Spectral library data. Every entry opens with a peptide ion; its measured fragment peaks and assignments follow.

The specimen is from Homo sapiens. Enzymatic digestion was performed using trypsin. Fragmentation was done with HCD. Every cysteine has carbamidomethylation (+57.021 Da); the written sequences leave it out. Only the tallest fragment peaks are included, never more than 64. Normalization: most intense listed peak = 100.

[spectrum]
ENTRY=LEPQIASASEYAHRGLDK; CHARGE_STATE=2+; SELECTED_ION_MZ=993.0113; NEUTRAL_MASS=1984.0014
peak_mz|I(rel)|Annotation
103.30|1.7|
115.09|2.2|
147.11|3.1|y1
182.70|1.7|
186.87|1.7|
215.14|2.7|a2
226.12|21.5|int. PQ
243.14|2.7|b2
275.69|1.9|
339.21|15.2|int. PQI
410.24|4.0|int. PQIA
432.25|2.1|y4
468.25|3.0|b4
581.34|2.4|b5
588.35|2.2|y5
759.38|3.2|y14(2+)
798.89|9.6|
799.40|13.4|
828.92|2.0|
854.93|2.7|
862.94|8.5|y16-H2O(2+)
863.45|9.8|y16-NH3(2+)
871.95|82.7|y16(2+)
872.45|100.0|y16(2+) M+1
878.96|2.6|
908.49|3.1|
919.97|3.3|b17(2+)
920.46|7.8|
927.96|3.4|y17-NH3(2+)
929.47|4.0|
936.97|3.0|
959.52|2.1|y8
984.51|3.7|p-NH3(2+)
1029.50|2.5|
1030.57|2.3|
1129.84|2.3|
1175.57|6.4|y10
1247.63|2.3|
1249.14|2.6|
1321.00|2.3|
1333.66|17.3|y12
1404.69|10.4|y13
1405.70|13.1|y13 M+1
1517.77|6.7|y14
Assignment confidence: high, 99%

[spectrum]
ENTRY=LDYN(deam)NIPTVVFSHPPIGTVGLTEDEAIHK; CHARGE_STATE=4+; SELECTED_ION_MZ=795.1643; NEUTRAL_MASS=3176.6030
peak_mz|I(rel)|Annotation
110.07|34.7|Imm-H
120.08|20.0|Imm-F
136.08|100.0|Imm-Y
147.11|27.9|y1
171.11|25.7|int. IG
173.13|21.4|
181.10|31.4|int. PT-H2O
183.11|38.3|
183.15|27.7|int. IP-CO
199.11|31.2|int. PT
200.14|24.3|
201.13|37.4|a2
211.15|19.4|int. IP
229.12|39.3|b2
230.08|30.8|int. N(deam)N
245.12|15.6|
251.10|20.7|int. DY-CO
265.12|51.0|
279.10|24.9|int. DY
280.17|23.3|int. PTV-H2O
284.17|50.0|y2
293.11|80.3|
298.18|20.7|int. PTV
393.14|40.6|int. YN(deam)N
397.25|18.3|y3
471.73|15.9|y8(2+)
507.21|23.6|b4
508.17|14.7|int. DYN(deam)N
592.76|52.3|
597.34|18.7|y5
604.23|21.9|b5-NH3
608.33|21.7|
621.25|32.6|b5
649.31|19.3|
689.32|19.3|
712.36|26.3|y6
717.31|17.7|b6-NH3
734.33|29.8|b6
768.40|17.2|
802.41|18.3|
815.44|43.6|y23(3+)
838.95|35.6|y16(2+)
839.46|43.5|y16(2+) M+1
841.41|23.7|y7
877.97|22.8|
878.47|27.6|
931.95|18.0|
942.46|45.2|y8
966.96|16.8|
967.47|27.0|
974.37|36.2|
1024.53|24.4|y19(2+)
1025.05|24.9|
1074.05|19.8|y20(2+)
1074.57|37.9|
1112.57|35.5|y10
1123.60|20.6|y21(2+)
1134.07|15.6|
1166.08|36.8|
1174.61|17.5|
1184.52|82.2|
1222.66|40.4|y23(2+)
1223.15|91.2|y23(2+) M+1
1233.65|17.3|b23(2+)
Assignment confidence: fairly high, 90%
Lower-ranked matches: LDYNN(deam)IPTVVFSHPPIGTVGLTEDEAIHK, very low, 5%

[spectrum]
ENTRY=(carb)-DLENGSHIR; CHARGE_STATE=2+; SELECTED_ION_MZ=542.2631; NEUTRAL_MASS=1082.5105
peak_mz|I(rel)|Annotation
76.67|2.6|
77.90|2.3|
84.08|9.2|
85.30|2.2|
86.10|100.0|Imm-L/I
86.10|4.2|
88.04|3.4|Imm-D
91.89|3.0|
102.06|4.3|Imm-E
104.05|5.0|
110.07|11.6|Imm-H
117.99|2.2|
121.09|2.3|
129.10|4.7|
131.05|3.6|a1
135.09|2.4|
147.11|3.9|
158.10|2.7|
159.04|2.5|b1
171.15|3.7|
175.12|24.5|y1
181.96|2.4|
201.12|28.8|
203.12|4.7|
215.14|3.8|int. LE-CO
229.12|4.2|
243.13|3.4|int. LE
244.13|3.5|a2
272.12|15.4|b2
272.17|3.3|
288.20|5.9|y2
376.98|2.5|
388.56|2.6|
425.26|3.3|y3
496.95|2.8|
569.31|21.8|y5
612.10|2.8|
666.34|4.4|
683.36|44.3|y6
720.82|3.1|
794.39|4.3|y7-H2O
795.38|3.7|y7-NH3
812.40|21.4|y7
Assignment confidence: high, 99%